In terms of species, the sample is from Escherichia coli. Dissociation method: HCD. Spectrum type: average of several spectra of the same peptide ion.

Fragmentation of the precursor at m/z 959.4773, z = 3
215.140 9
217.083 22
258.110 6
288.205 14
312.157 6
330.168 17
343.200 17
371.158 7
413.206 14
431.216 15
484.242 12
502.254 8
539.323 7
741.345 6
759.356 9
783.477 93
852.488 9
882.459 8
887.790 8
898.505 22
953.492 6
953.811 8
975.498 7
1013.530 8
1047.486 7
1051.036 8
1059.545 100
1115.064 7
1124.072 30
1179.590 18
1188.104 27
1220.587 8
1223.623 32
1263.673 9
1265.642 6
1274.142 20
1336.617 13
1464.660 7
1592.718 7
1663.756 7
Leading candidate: TDLTAQEPAWQTRDHLDDPVIGELR (near certain, 99%)
Calculated monoisotopic mass: 2875.4100 Da | Matched intensity: 84% | Bonds covered: 13 of 24 | Taxon: Escherichia coli
Labelled peaks:
m/z 288.205: y2
m/z 783.477: y7
m/z 898.505: y8
m/z 1013.530: y9
m/z 1263.673: y11
m/z 882.459: y15++
m/z 975.498: y16++
m/z 1059.545: y18++
m/z 1124.072: y19++
m/z 1188.104: y20++
m/z 1223.623: y21++
m/z 1274.142: y22++
m/z 217.083: b2
m/z 330.168: b3
m/z 431.216: b4
m/z 502.254: b5
m/z 759.356: b7
m/z 1047.486: b18++
m/z 1051.036: y18-NH3++
m/z 1115.064: y19-H2O++
m/z 1179.590: y20-NH3++
m/z 312.157: b3-H2O
m/z 413.206: b4-H2O
m/z 484.242: b5-H2O
m/z 741.345: b7-H2O
m/z 953.811: prec-NH3+++
m/z 215.140: int. LT
m/z 258.110: int. QE